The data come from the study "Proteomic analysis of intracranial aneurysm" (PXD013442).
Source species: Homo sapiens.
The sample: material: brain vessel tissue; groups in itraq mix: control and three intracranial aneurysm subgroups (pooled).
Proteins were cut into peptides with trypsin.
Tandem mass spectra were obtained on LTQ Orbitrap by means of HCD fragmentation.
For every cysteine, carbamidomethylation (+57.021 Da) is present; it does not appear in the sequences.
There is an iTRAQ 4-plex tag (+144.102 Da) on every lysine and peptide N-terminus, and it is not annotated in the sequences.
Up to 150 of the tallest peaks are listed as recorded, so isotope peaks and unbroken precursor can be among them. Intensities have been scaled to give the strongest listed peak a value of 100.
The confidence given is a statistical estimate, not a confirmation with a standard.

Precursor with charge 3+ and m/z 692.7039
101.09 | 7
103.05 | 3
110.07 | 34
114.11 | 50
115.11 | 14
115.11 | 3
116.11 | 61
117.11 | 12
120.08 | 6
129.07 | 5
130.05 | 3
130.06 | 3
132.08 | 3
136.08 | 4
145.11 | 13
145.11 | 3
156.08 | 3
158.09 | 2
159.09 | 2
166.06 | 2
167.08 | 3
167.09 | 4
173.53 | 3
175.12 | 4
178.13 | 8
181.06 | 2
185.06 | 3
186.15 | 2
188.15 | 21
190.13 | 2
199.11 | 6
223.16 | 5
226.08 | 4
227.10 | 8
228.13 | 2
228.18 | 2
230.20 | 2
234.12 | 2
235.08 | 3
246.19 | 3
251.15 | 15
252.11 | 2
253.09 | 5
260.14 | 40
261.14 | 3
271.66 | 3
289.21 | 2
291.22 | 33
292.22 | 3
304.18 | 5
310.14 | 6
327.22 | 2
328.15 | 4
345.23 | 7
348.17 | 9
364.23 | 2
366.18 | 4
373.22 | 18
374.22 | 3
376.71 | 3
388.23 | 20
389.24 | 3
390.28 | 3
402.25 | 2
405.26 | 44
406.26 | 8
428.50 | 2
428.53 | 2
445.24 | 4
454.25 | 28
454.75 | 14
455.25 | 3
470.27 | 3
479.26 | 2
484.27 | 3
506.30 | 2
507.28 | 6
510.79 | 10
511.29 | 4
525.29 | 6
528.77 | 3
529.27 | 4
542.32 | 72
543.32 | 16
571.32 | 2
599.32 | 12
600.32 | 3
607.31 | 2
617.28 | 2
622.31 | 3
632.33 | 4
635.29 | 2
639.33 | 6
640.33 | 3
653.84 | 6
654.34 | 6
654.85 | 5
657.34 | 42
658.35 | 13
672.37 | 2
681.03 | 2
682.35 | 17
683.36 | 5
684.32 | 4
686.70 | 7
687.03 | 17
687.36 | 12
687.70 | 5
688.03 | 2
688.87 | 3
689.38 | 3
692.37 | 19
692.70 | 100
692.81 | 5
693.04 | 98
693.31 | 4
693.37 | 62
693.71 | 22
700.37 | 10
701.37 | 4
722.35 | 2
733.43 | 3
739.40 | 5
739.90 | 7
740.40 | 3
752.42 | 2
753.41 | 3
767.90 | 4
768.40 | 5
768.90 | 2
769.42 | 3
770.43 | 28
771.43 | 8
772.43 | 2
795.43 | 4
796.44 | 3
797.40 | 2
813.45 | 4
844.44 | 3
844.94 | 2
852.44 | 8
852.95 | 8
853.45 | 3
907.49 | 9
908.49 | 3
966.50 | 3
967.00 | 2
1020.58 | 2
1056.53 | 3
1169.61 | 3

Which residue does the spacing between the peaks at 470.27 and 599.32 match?
Here the gap is 129.05, a match for glutamate (E) with its residue mass of 129.04.

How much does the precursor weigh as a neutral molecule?
The neutral mass is 2075.090 Da, from (m/z − 1.00728) × 3.

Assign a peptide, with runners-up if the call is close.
{"DLPETLNELHLDHNK": "99%"}

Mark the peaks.
Imm-H 110.07
reporter ion 114.11
reporter ion 115.11
reporter ion 115.11
reporter ion 116.11
reporter ion 117.11
whole tag 145.11
int(PE-CO) 199.11
int(LH-CO) 223.16
int(PE) 227.10
int(LN) 228.13
int(LH) 251.15
int(HN) 252.11
int(DH) 253.09
b1 260.14
b1 13C 261.14
y3 2+ 271.66
y1 291.22
y1 13C 292.22
int(PET-H2O) 310.14
int(PET) 328.15
a2 345.23
int(LHL) 364.23
int(HLD) 366.18
b2 373.22
b2 13C 374.22
y5-H2O 2+ 376.71
y2-NH3 388.23
y2-NH3 13C 389.24
y2 405.26
y2 13C 406.26
y6-H2O 2+ 445.24
y6 2+ 454.25
y6 2+ 13C 454.75
y6 2+ 13C2 455.25
b3 470.27
int(LHLD) 479.26
y7 2+ 510.79
y7 2+ 13C 511.29
y3-NH3 525.29
y3 542.32
y3 13C 543.32
a4 571.32
b4 599.32
b4 13C 600.32
y9 2+ 632.33
y4-H2O 639.33
b10 2+ 653.84
b10 2+ 13C 654.34
b10 2+ 13C2 654.85
y4 657.34
y4 13C 658.35
a5 672.37
b5-H2O 682.35
b5-H2O 13C 683.36
int(PETLNE) 684.32
prec-H2O 3+ 686.70
prec-NH3 3+ 687.03
prec-NH3 3+ 13C 687.36
prec-NH3 3+ 13C2 687.70
prec-NH3 3+ 13C3 688.03
y10 2+ 688.87
y10 2+ 13C 689.38
prec 3+ 692.70
prec 3+ 13C 693.04
prec 3+ 13C2 693.37
prec 3+ 13C3 693.71
b5 700.37
b5 13C 701.37
y11 2+ 739.40
y11 2+ 13C 739.90
y11 2+ 13C2 740.40
y5-H2O 752.42
y5-NH3 753.41
b12 2+ 767.90
b12 2+ 13C 768.40
b12 2+ 13C2 768.90
y5 770.43
y5 13C 771.43
y5 13C2 772.43
b6-H2O 795.43
b6-H2O 13C 796.44
b6 813.45
y13 2+ 852.44
y13 2+ 13C 852.95
y13 2+ 13C2 853.45
y6 907.49
y6 13C 908.49
y7 1020.58
b8 1056.53
b9 1169.61

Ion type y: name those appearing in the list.
y1, y2, y3, y4, y5, y6, y7, y9, y10, y11 and y13.

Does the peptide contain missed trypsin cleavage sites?
No site was missed.

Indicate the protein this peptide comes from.
Biglycan (BGN, P21810), residues 226 to 240.

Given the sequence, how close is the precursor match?
Expected m/z 692.7036; deviation +0.4 ppm.